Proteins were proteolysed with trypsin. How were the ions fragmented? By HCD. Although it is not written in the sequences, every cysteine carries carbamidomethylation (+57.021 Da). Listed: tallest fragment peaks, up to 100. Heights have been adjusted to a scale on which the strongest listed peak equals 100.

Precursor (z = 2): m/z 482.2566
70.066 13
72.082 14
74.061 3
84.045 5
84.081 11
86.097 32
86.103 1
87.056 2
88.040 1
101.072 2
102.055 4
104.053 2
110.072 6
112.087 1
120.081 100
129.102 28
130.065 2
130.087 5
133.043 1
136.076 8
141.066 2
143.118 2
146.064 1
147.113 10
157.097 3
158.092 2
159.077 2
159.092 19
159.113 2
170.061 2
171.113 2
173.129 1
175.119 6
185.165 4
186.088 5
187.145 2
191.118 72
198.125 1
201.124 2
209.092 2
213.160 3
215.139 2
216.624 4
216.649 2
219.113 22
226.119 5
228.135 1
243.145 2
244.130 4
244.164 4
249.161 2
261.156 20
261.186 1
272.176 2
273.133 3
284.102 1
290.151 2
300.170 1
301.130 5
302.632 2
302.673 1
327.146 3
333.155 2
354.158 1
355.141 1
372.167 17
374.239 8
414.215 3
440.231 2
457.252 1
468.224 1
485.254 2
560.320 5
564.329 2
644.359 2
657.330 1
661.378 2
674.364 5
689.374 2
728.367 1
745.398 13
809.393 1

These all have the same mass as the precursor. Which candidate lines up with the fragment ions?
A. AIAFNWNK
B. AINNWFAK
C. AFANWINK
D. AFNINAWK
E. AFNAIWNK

AFANWINK (C).

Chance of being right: 0.99
Assigned peaks: 84.081 (immonium K-NH3), 86.097 (immonium L/I), 87.056 (immonium N), 120.081 (immonium F), 129.102 (y1-H2O), 130.087 (y1-NH3), 147.113 (y1), 158.092 (internal AN-CO), 159.092 (immonium W), 186.088 (internal AN), 191.118 (a2), 219.113 (b2), 228.135 (internal IN), 243.145 (y2-H2O), 244.130 (y2-NH3), 261.156 (y2), 272.176 (internal WI-CO), 273.133 (internal NW-CO), 290.151 (b3), 300.170 (internal WI), 301.130 (internal NW), 333.155 (internal FAN), 372.167 (internal ANW), 374.239 (y3), 414.215 (internal NWI), 485.254 (internal ANWI), 560.320 (y4), 657.330 (y5-NH3), 674.364 (y5), 728.367 (y6-NH3), 745.398 (y6)